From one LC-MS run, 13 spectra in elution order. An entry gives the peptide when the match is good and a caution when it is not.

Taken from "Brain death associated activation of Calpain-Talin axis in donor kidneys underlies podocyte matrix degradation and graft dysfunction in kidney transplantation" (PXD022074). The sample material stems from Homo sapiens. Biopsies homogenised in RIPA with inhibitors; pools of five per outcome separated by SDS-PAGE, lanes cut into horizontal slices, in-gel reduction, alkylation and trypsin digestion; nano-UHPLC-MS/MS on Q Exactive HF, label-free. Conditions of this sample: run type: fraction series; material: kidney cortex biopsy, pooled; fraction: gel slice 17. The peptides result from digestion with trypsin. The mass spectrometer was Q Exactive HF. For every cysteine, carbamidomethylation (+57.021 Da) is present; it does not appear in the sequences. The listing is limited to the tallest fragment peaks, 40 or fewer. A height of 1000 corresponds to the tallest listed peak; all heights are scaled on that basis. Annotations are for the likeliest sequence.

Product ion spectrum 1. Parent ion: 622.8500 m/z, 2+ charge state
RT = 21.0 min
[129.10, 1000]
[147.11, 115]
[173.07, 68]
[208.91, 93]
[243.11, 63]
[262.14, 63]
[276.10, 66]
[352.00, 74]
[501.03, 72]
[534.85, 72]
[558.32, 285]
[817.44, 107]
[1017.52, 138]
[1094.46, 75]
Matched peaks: y1 +K (147.11), y2 +D (262.14), y7 (817.44), y9 +AE (1017.52), y1-H2O (129.10)
Assignment: KVAEGQELKDK (high, 90%)
Elemental formula: C53H93N15O19
Bonds covered: 4 of 10

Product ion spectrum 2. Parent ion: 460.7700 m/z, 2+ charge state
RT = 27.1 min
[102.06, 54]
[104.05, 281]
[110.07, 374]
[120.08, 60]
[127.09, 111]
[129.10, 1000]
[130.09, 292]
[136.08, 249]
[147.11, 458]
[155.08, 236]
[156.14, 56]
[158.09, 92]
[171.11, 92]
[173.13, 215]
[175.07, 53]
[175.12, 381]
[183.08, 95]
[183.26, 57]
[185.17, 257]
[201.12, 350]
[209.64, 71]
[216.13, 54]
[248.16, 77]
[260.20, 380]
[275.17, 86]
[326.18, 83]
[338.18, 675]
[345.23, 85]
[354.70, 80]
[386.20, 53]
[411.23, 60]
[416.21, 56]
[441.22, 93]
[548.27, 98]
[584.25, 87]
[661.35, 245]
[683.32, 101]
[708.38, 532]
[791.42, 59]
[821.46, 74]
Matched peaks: y1 +R (175.12), y3 +HE (441.22), y5²⁺ +PI (326.18), y6 +G (708.38), y6²⁺ (354.70), y7 +L (821.46), y7²⁺ (411.23), y1-NH3 (158.09), a2 (185.17), Imm-E (102.06), Imm-H (110.07)
Assignment: VLGPIHER (moderate, 80%)

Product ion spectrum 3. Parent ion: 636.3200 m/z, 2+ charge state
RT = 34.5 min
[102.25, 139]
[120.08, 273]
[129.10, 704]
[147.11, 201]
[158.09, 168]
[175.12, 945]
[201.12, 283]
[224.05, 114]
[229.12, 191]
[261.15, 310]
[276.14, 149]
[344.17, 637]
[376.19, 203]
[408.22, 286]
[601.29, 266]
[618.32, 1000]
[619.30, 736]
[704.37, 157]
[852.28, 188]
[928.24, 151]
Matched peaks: none made
Assignment: none found

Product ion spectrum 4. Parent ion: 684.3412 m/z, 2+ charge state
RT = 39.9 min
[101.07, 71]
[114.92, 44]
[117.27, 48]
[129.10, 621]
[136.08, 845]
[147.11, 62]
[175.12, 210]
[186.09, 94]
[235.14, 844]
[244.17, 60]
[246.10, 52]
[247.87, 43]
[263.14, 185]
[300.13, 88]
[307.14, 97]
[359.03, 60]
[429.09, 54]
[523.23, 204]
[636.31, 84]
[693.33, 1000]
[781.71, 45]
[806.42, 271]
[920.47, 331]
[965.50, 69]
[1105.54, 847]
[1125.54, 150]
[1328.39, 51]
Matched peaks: y1 +R (175.12), y4 +STC (523.23), y5 +L (636.31), y6 +G (693.33), y7 +I (806.42), y8 +N (920.47), y10 +GQ (1105.54), b2 +YV (263.14), a2 (235.14), internal-GQ (186.09), internal-GQN (300.13), Imm-Q (101.07), Imm-Y (136.08)
Assignment: YVGQNIGLSTCR (very high, 99%)
Elemental formula: C57H94N18O19S
Bonds covered: 7 of 11

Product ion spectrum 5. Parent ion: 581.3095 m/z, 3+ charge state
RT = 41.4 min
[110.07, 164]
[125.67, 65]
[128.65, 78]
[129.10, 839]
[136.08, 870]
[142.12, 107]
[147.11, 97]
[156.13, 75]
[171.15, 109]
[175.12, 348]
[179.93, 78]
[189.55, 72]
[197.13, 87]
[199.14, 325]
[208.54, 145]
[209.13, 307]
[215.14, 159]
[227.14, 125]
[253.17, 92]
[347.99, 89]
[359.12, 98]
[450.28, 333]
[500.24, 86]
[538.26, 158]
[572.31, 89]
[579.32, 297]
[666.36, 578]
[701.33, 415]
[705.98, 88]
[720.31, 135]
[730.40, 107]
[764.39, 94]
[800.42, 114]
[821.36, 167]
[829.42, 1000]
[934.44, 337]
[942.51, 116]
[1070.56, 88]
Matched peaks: y1 +K (147.11), y3 +FR (450.28), y4 +E (579.32), y5 +S (666.36), y6 +Y (829.42), y7 +I (942.51), y8 +Q (1070.56), y12²⁺ (764.39), b2 +LT (215.14), b7 (800.42), y1-H2O (129.10), b2-H2O (197.13), Imm-Y (136.08)
Assignment: LTKVDDQIYSEFRK (very high, 99%)
Elemental formula: C78H124N20O25
Bonds covered: 8 of 13

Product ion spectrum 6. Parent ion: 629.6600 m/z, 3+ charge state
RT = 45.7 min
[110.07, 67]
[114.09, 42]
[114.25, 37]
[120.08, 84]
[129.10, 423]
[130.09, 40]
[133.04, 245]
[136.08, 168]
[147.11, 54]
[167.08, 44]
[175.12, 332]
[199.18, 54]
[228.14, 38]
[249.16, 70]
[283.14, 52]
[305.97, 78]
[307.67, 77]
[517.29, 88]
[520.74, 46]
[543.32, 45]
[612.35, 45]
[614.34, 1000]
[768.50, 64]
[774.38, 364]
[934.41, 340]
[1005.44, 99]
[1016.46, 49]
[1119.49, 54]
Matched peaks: y1 +R (175.12), y4 +GWV (517.29), y5 +P (614.34), y5²⁺ (307.67), y6 +C (774.38), y7 +C (934.41), y8 +A (1005.44), y9 +N (1119.49), b7 (768.50), b3-H2O (283.14), internal-LN (228.14), Imm-C(cam) (133.04)
Assignment: KGDKILLNACCPGWVR (high, 90%)
Elemental formula: C82H135N25O22S2
Bonds covered: 7 of 15

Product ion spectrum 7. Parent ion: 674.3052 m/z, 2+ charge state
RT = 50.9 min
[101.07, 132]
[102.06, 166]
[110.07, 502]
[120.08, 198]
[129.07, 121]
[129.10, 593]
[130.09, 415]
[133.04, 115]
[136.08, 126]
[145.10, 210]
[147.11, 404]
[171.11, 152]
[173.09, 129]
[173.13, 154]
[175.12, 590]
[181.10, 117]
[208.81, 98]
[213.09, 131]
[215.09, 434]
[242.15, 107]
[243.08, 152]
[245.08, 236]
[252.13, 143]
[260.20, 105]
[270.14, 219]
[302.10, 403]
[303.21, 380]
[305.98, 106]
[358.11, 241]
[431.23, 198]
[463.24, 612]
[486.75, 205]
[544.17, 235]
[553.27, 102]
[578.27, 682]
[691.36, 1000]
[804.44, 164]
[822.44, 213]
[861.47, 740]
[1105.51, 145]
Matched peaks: none made
Assignment: no peptide assigned

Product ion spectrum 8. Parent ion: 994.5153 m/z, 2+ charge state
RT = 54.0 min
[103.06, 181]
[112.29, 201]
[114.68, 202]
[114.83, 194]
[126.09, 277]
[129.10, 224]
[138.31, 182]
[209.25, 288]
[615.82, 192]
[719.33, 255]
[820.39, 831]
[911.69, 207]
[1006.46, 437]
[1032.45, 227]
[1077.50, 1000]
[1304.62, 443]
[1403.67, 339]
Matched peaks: none made
Assignment: unidentified

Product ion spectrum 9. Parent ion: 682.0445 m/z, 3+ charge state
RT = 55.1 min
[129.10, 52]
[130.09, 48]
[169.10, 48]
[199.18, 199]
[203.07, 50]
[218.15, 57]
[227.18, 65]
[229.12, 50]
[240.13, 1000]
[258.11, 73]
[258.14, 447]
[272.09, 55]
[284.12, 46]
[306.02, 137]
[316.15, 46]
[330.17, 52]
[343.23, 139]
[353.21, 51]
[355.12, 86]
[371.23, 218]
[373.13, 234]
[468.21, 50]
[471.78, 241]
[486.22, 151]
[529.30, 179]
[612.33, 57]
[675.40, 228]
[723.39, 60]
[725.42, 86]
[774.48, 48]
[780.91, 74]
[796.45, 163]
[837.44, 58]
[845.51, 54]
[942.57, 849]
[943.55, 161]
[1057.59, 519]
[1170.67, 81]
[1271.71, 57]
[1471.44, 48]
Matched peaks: y2 +AK (218.15), y6 (675.40), y7 +V (774.48), y8 +A (845.51), y9 +P (942.57), y9²⁺ (471.78), y10 +D (1057.59), y10²⁺ (529.30), y11 +I (1170.67), y12 +T (1271.71), y14²⁺ +SS (723.39), y15²⁺ +D (780.91), y16²⁺ +I (837.44), b3 +GSL (258.14), b4 +L (371.23), y1-H2O (129.10), y1-NH3 (130.09), b3-H2O (240.13), b4-H2O (353.21), a4 (343.23), internal-PA (169.10), internal-LL-CO (199.18), internal-DS (203.07), internal-LL (227.18), internal-ID (229.12), internal-DPA (284.12), internal-IDS (316.15), internal-TID (330.17)
Assignment: GSLLIDSSTIDPAVSKELAK (very high, 99%)
Elemental formula: C89H154N22O32
Bonds covered: 12 of 19

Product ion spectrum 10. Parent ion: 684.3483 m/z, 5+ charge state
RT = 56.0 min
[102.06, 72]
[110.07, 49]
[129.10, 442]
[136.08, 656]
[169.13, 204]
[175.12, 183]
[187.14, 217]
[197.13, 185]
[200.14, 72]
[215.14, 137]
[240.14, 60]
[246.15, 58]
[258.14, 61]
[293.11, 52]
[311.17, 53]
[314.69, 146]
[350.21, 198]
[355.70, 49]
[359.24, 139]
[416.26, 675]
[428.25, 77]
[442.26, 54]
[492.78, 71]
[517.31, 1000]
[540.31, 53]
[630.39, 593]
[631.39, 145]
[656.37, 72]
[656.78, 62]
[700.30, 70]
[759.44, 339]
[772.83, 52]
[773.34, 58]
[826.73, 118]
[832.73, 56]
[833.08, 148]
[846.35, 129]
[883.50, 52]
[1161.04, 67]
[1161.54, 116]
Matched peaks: y1 +R (175.12), y2 +A (246.15), y3 +L (359.24), y4 +G (416.26), y5 +T (517.31), y6 +L (630.39), y7 +E (759.44), y20²⁺ (1161.04), b2 +AK (200.14), b6 (656.37), b9 +AGV (883.50), b9²⁺ (442.26), b10²⁺ +T (492.78), b23³⁺ (832.73), b7-NH3²⁺ (355.70), b11-H2O²⁺ (540.31), internal-PV-CO (169.13), internal-TL-CO (187.14), internal-PV (197.13), internal-TL (215.14), internal-GVT-H2O (240.14), internal-GVT (258.14), internal-YE (293.11), Imm-E (102.06), Imm-H (110.07), Imm-Y (136.08), y20²⁺ M+1 (1161.54)
Assignment: AKKDNVAGVTLPVFEHYHEGTDSYELTGLAR (high, 90%)
Elemental formula: C152H233N41O49
Bonds covered: 13 of 30

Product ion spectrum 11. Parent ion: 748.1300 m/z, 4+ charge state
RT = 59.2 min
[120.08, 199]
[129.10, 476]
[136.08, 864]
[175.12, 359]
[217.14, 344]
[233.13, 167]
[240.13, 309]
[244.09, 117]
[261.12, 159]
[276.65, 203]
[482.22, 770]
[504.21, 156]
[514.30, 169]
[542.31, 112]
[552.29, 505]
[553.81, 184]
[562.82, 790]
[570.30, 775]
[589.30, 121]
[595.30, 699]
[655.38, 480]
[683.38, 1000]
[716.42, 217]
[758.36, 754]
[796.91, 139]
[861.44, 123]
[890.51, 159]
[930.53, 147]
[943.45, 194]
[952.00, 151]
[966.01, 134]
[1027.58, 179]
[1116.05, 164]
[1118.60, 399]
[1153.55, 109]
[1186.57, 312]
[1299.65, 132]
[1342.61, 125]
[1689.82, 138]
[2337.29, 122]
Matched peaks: none made
Assignment: none found

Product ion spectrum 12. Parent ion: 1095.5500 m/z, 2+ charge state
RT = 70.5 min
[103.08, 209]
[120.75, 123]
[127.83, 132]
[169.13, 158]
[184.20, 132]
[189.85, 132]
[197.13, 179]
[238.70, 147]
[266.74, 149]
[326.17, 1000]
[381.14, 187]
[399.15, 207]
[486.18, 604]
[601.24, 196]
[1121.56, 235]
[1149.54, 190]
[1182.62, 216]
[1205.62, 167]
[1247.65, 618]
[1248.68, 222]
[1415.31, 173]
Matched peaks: none made
Assignment: no reliable match

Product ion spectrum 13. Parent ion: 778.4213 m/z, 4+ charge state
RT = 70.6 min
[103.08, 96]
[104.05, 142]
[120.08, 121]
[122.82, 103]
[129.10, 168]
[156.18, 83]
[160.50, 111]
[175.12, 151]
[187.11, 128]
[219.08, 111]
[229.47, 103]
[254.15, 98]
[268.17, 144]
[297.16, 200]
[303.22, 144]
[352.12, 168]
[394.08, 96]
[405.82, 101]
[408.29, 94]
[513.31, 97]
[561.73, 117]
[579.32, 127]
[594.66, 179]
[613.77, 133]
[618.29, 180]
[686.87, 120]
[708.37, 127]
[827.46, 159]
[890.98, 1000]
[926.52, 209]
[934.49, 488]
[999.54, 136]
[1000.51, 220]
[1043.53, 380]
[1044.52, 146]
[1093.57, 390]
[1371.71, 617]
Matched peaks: y1 +R (175.12), y2 +K (303.22), y4 +FE (579.32), y5 +E (708.37), y7 +YK (999.54), y11 (1371.71), y15²⁺ (890.98), y16²⁺ +S (934.49), y18²⁺ +SM (1043.53), b5 (513.31), b9 (827.46), b10 +V (926.52), b3-H2O (254.15), internal-VS (187.11), internal-SM (219.08), Imm-M (104.05), Imm-F (120.08)
Assignment: ISALQSAGVVVSMSPAQLGTTIYKEFEKR (high, 90%)
Elemental formula: C138H228N36O43S
Bonds covered: 12 of 28